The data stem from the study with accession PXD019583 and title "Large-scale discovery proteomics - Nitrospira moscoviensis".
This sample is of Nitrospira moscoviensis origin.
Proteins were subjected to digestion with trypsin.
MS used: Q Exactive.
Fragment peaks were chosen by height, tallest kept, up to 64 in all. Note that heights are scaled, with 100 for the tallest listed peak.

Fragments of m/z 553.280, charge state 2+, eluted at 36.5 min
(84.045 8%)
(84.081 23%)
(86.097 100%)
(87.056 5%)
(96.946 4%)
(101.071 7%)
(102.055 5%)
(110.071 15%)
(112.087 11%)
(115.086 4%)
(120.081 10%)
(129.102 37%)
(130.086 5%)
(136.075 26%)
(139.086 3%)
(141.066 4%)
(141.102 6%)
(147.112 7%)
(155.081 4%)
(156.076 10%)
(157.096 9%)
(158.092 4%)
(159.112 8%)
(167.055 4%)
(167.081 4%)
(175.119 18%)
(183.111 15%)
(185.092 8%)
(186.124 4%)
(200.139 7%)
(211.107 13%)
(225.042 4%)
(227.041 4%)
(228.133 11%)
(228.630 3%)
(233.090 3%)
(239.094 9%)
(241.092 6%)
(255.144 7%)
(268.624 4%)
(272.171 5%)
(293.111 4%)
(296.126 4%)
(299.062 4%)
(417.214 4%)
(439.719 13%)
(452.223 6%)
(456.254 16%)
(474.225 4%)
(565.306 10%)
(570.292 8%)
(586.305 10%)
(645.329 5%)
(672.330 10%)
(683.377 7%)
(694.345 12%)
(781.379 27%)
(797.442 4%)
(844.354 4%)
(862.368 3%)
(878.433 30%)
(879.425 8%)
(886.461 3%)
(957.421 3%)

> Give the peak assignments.
175.12 [y1 +R], 452.22 [y3 +NY], 565.31 [y4 +I], 694.35 [y5 +E], 781.38 [y6 +S], 878.43 [y7 +P], 439.72 [y7 2+], 228.13 [b2 +LN], 158.09 [y1-NH3], 211.11 [b2-NH3], 200.14 [a2], 157.10 [internal PS-CO], 167.08 [internal PS-H2O], 185.09 [internal PS], 84.05 [imm(E-H2O)], 86.10 [imm(L/I)], 87.06 [imm(N)], 102.06 [imm(E)], 112.09 [imm(R-NH3)], 136.08 [imm(Y)]

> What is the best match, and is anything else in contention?
#1 LNPSEINYR, 90%

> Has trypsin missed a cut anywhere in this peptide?
There are none.

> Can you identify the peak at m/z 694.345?
At m/z 694.345: y5, corresponding to the last 5 residues (EINYR), charge 1+.

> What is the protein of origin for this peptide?
S-methyl-5'-thioadenosine phosphorylase (mtnP, A0A0K2GHH8), residues 67 to 75.

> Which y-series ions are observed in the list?
y1, y3, y4, y5, y6 and y7.